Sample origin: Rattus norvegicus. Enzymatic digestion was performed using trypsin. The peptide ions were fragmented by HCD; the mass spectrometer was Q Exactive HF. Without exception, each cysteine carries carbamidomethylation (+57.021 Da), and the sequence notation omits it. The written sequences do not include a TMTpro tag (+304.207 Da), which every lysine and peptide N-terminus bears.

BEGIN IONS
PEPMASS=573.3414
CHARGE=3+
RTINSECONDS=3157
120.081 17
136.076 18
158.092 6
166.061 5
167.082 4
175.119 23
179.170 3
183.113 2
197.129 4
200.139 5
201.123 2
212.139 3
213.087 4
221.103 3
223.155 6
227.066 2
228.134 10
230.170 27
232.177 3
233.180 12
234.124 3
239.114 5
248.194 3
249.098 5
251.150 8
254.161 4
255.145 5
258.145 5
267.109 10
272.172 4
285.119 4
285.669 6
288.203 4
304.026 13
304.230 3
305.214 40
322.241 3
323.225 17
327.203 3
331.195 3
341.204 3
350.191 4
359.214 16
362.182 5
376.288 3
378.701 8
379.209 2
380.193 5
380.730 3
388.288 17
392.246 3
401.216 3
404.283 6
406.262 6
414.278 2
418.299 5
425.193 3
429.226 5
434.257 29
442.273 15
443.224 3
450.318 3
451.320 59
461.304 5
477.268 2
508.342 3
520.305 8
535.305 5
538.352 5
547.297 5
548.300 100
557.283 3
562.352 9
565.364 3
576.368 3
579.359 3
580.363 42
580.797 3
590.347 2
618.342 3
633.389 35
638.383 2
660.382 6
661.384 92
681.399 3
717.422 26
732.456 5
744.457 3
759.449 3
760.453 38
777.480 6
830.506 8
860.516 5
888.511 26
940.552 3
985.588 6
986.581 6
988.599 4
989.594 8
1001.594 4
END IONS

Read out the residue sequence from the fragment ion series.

From precursor m/z 573.3414 and charge 3+, the neutral mass comes to 1717.002 Da.

y ions in order from the C-terminus, measured from water plus a proton (19.018):
y1 451.320: +432.302 = K(+304.21)
y2 580.363: +129.043 = E
y3 717.422: +137.059 = H
y4 830.506: +113.084 = L/I
Gap from the last y ion to MH+: 887.50 = a gap, not read here

b series (read from the N-terminus; start 1.007, a proton):
b1 434.257: +433.250 = E with the terminal +304.21
b2 548.300: +114.043 = N
b3 661.384: +113.084 = L/I
b4 760.453: +99.069 = V
b5 888.511: +128.058 = Q
b6 1001.594: +113.083 = L/I
Going from the last b ion to the whole peptide (MH+ minus water): 698.41 = a gap, not read here

It matches ENIVQLHEK, which is 1717.002 Da by calculation. Telling L from I takes more than these masses.

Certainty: confident, 99%
Peak labels: y(1)+ at 451.320, y(2)+ at 580.363, y(3)+ at 717.422, y(3)++ at 359.214, y(4)+ at 830.506, b(1)+ at 434.257, b(2)+ at 548.300, b(3)+ at 661.384, b(4)+ at 760.453, b(5)+ at 888.511, b(6)+ at 1001.594, y(2)-H2O+ at 562.352, y(5)-H2O+ at 940.552, a(1)+ at 406.262, a(2)+ at 520.305, a(3)+ at 633.389, a(4)+ at 732.456, a(5)+ at 860.516, internal NI-CO at 200.139, internal LH-CO at 223.155, internal NI at 228.134, internal HE-CO at 239.114, internal HE-H2O at 249.098, internal LH at 251.150, internal HE at 267.109, internal NIV at 327.203, internal LHE-H2O at 362.182, internal QLH at 379.209, internal LHE at 380.193, whole tag at 305.214